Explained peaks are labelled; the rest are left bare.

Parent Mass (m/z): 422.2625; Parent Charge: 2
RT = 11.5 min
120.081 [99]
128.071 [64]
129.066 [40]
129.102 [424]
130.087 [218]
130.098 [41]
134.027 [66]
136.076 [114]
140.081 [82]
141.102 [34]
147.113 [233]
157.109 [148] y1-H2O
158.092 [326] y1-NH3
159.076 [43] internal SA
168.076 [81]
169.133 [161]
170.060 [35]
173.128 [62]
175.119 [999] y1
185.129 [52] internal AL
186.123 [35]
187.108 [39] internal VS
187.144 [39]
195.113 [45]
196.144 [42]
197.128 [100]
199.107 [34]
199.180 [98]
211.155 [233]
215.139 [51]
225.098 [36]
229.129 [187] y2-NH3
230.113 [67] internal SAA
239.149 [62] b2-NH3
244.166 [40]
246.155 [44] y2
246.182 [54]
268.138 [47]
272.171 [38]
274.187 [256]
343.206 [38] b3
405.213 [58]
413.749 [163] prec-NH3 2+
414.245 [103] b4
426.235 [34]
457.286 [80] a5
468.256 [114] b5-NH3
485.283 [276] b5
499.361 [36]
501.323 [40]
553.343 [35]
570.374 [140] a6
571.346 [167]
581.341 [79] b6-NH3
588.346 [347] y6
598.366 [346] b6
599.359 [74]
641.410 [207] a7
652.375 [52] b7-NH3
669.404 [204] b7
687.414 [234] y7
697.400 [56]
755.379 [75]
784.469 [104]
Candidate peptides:
1. RVSAALAR 99%
Formula: C35H66N14O10
Precursor mass error: +2.1 ppm
Explained intensity: 55%
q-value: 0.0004
From protein: Undifferentiated embryonic cell transcription factor 1 (Utf1, Q6J1H4)
Position in protein: 97-104
Neutral mass: 842.510 Da
Order taken from the database: none

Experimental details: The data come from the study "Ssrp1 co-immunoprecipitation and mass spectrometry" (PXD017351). Species sampled: Mus musculus. The sample: strain: E14 embryonic stem cells; material: cells; treatment: bait: 3HA-Ssrp1; extract: anti-HA immunoprecipitation. Protease used: trypsin. The mass spectrometer used was Q Exactive, with HCD as the fragmentation method.